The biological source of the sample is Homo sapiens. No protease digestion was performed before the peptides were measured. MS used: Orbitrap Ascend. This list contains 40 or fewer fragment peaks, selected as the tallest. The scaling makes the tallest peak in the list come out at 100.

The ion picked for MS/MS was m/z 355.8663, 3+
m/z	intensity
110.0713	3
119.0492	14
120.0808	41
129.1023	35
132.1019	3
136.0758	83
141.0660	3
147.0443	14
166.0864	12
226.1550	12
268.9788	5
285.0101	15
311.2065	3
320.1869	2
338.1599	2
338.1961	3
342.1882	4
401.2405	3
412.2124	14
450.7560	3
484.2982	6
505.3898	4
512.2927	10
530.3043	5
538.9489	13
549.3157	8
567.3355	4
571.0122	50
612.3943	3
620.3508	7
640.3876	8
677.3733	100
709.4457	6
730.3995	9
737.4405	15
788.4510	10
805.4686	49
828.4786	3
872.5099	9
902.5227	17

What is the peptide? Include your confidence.
  YPKGAGRVAF	99%

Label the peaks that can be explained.
- 677.3733: y7
- 136.0758: imm(Y)
- 805.4686: y8
- 120.0808: imm(F)
- 902.5227: y9
- 166.0864: y1
- 226.1550: internal PK
- 730.3995: b7
- 549.3157: y5
- 620.3508: y6
- 567.3355: internal PKGAGR
- 342.1882: internal GAGR
- 450.7560: b9 2+

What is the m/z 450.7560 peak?
mz=450.7560; ion=b9 2+; description=the first 9 residues (YPKGAGRVA), charge 2+

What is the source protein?
Cytoplasmic polyadenylation element-binding protein 2 (CPEB2, Q7Z5Q1), residues 480 to 489; the same sequence is also encoded elsewhere (other genes: 2).

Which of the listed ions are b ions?
b7 and b9.